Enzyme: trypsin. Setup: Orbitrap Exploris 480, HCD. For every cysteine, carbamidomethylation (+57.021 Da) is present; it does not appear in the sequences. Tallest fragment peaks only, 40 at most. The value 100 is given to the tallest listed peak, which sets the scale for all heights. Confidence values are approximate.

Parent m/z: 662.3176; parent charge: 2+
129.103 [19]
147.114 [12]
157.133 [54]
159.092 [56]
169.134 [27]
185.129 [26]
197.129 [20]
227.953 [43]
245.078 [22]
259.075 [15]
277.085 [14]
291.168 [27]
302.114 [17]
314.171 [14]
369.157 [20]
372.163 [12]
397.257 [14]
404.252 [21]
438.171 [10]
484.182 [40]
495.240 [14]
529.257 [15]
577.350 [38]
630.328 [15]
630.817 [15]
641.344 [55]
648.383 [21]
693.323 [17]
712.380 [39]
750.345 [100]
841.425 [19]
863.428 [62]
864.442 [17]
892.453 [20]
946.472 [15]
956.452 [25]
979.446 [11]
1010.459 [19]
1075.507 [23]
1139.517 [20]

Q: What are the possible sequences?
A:
1. AIEM[Oxidation]LGCELGSK, very high

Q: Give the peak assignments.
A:
ion	m/z
y7	750.345
y8	863.428
a2	157.133
y3	291.168
b2	185.129
y10-CH4SO	1075.507
y4	404.252
y10	1139.517
y9	1010.459
y1-H2O	129.103
y6	693.323
y9-CH4SO	946.472
b3	314.171
y1	147.114

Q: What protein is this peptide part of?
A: Fumarate hydratase, mitochondrial (FH, G5BL29, Heterocephalus glaber), residues 159 to 170.

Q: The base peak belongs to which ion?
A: m/z 750.345, ion y7, the last 7 residues (GCELGSK), charge 1+.